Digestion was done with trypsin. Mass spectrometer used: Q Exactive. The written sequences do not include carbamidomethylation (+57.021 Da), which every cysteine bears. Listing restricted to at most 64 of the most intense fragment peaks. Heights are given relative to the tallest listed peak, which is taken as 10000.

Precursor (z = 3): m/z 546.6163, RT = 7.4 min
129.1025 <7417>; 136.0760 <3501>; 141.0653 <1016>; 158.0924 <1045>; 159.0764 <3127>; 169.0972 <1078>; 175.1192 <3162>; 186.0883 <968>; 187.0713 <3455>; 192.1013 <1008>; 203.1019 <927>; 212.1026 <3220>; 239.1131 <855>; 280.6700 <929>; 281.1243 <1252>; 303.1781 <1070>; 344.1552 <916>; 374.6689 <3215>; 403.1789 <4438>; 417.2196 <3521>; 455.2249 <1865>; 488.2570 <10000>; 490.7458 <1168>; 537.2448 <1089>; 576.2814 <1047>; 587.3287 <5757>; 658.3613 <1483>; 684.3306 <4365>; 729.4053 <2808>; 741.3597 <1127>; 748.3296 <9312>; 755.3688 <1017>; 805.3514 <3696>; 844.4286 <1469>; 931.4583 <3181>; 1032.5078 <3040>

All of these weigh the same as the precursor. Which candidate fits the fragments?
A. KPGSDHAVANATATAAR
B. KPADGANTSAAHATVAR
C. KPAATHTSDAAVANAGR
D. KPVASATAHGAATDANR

Option C. Looking at matched b and y ions, we get 2 for A, 2 for B, 13 for C and 3 for D.

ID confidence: 99%
Assignments: y5 488.2570, y6 587.3287, y4 417.2196, int DA 187.0713, y10 931.4583, y1 175.1192, int DA-CO 159.0764, y11 1032.5078, y8 729.4053, b9^2 455.2249, y7 658.3613, y9 844.4286, b10^2 490.7458, int PA 169.0972, y3 303.1781, y12-H2O^2 576.2814, y1-NH3 158.0924, y16^2 755.3688, int AN 186.0883, int TH 239.1131